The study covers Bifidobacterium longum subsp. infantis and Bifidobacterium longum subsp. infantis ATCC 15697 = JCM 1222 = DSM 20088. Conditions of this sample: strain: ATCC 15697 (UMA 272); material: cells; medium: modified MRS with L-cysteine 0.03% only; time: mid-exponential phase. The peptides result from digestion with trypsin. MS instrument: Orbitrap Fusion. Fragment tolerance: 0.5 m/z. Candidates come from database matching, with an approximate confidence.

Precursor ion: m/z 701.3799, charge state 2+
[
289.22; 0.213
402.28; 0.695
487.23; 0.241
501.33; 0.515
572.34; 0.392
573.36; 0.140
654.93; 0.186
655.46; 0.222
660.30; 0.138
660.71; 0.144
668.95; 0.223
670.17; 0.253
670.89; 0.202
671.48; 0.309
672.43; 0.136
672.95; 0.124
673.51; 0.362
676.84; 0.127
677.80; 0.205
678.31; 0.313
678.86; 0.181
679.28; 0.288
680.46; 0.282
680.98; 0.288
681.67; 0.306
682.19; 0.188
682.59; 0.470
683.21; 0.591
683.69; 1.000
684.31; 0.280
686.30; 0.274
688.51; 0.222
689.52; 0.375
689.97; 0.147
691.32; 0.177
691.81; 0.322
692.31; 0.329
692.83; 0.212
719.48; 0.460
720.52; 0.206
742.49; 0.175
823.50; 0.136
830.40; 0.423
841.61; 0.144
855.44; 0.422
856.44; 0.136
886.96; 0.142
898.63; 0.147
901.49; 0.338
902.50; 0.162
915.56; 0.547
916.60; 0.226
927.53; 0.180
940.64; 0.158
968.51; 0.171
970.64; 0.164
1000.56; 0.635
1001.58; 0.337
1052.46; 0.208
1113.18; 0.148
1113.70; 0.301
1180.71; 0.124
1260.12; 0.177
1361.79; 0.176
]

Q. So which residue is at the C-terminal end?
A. Arginine, written R.

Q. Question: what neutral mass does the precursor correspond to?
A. The expression (m/z − 1.00728) × 2 evaluates to 1400.745 Da.

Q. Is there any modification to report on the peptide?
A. Yes. To be listed: cyclisation to pyroglutamate on the N-terminus.

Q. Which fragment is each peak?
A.
* 289.22 = y2 +NR
* 402.28 = y3 +L
* 501.33 = y4 +V
* 572.34 = y5 +A
* 719.48 = y6 +F
* 915.56 = y8 +PV
* 487.23 = b4
* 830.40 = b7 +PVF
* 901.49 = b8 +A
* 1000.56 = b9 +V
* 1113.70 = b10 +L
* 692.31 = precursor-H2O^2+
* 573.36 = y5 isotope
* 720.52 = y6 isotope
* 902.50 = b8 isotope
* 916.60 = y8 isotope
* 1001.58 = b9 isotope

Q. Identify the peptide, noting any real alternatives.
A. [Gln->pyro-Glu]-QIFDPVFAVLNR (99%)

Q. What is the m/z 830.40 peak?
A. m/z 830.40 is b7: the first 7 residues (QIFDPVF), charge 1+.

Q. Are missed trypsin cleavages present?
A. Zero missed sites.